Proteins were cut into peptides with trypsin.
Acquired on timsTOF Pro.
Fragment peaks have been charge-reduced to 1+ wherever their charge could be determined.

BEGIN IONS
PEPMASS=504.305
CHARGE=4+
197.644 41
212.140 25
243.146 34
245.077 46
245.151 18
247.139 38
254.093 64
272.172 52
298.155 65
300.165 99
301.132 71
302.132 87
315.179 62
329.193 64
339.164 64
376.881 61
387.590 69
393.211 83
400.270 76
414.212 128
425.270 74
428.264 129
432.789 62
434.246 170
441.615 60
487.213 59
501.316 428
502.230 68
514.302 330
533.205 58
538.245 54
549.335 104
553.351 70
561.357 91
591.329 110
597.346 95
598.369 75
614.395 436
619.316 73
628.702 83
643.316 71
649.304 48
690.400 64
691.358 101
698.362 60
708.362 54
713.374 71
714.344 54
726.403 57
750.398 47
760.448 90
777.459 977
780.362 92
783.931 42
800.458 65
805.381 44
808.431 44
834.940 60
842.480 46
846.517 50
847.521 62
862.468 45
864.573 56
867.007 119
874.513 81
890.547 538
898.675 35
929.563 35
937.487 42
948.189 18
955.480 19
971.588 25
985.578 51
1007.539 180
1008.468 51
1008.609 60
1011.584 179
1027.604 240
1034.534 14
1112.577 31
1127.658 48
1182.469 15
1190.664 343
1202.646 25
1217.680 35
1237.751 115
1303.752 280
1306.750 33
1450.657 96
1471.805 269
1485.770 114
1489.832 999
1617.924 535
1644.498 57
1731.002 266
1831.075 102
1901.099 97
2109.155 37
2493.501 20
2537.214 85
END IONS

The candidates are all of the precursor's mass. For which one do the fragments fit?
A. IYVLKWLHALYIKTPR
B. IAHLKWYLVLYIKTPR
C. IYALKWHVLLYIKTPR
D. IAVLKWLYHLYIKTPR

D
Per candidate, the matched b and y ions number 7 for A, 7 for B, 8 for C and 14 for D.

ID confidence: 99%
Interpreted peaks: y2 = 272.172, internal YH = 301.132, internal KW = 315.179, internal LYH = 414.212, internal LKW = 428.264, y4 = 501.316, y8^2+ = 514.302, internal KWLY = 591.329, y5 = 614.395, y6-NH3 = 760.448, y6 = 777.459, y12-H2O^2+ = 800.458, y7 = 890.547, y8 = 1027.604, y9 = 1190.664, b10 = 1237.751, y10 = 1303.752, y11-H2O = 1471.805, y11 = 1489.832, y12 = 1617.924, y13 = 1731.002, y15 = 1901.099